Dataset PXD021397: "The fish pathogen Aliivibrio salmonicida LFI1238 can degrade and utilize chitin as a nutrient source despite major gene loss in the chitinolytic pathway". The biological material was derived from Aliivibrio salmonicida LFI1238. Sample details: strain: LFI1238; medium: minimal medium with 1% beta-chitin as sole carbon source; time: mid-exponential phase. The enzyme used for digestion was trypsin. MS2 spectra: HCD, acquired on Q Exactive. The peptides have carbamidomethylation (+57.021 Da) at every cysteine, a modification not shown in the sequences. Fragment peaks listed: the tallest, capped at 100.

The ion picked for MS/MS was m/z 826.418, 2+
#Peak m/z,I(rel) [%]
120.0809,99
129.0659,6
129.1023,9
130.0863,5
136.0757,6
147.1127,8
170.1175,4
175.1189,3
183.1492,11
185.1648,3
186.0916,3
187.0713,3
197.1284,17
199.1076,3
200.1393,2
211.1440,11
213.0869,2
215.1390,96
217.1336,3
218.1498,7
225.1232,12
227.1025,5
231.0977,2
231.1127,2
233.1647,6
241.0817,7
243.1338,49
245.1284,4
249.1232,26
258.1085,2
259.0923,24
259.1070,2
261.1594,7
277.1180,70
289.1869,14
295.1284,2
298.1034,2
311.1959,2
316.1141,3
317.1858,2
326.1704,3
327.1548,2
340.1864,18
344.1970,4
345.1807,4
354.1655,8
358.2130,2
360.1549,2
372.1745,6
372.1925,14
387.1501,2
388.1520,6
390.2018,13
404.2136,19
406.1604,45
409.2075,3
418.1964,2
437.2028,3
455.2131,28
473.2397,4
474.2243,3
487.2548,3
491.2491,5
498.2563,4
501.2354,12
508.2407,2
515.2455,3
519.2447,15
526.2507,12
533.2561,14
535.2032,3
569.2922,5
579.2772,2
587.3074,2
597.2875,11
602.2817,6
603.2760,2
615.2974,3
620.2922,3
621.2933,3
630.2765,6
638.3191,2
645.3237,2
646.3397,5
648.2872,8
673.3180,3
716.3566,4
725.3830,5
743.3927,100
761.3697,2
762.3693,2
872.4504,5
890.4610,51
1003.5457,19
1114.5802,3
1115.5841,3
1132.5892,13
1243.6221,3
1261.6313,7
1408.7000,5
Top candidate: EIFEELFPLEDAAK via the M+1 peak
Posterior probability: 90%
Next best: [-17.0265]-QFLTEHGLGVPPSMR [5%]
Different peptides fit this precursor.
Mods: none | Elemental formula: C77H115N15O25 | Share of listed intensity explained: 88% | Bonds covered: 12 of 13 | Precursor neutral mass: 1650.821 Da (M+1 peak) | Residues the ladder does not order: E1-I2
Assigned peaks under the best match:
y7	743.3927
imm. F	120.0809
a2	215.1390
internal-FE	277.1180
y8	890.4610
b2	243.1338
internal-FEE	406.1604
internal-PLED	455.2131
internal-FE-CO	249.1232
internal-EE	259.0923
y9	1003.5457
y4	404.2136
internal-PLE	340.1864
b4	519.2447
b3-H2O	372.1925
y3	289.1869
y5	533.2561
y10	1132.5892
b3	390.2018
b4-H2O	501.2354
b2-H2O	225.1232
internal-PLEDA	526.2507
internal-PLEDAA	597.2875
internal-PL-CO	183.1492
internal-PL	211.1440
y1-H2O	129.1023
y1	147.1127
internal-EEL-H2O	354.1655
b5	648.2872
internal-EE-H2O	241.0817
y11	1261.6313
y2	218.1498
internal-IF	261.1594
internal-EEL	372.1745
internal-FEE-H2O	388.1520
b5-H2O	630.2765
internal-IF-CO	233.1647
y12	1408.7000
y6	646.3397
y7-H2O	725.3830
y8-H2O	872.4504
a4	491.2491
y1-NH3	130.0863
internal-FP	245.1284
a5 iso1	621.2933
a5	620.2922
y5-H2O	515.2455
internal-ELFP	487.2548
internal-EDA	316.1141
y10-H2O iso1	1115.5841
y10-H2O	1114.5802
internal-FP-CO	217.1336
y11-H2O	1243.6221
internal-DA	187.0713
internal-LFP	358.2130
b6 iso1	762.3693
internal-EDAA	387.1501
y2-H2O	200.1393
internal-EE-CO	231.0977
b6	761.3697
internal-DAA	258.1085
internal-EDA-H2O	298.1034
internal-FE-H2O	259.1070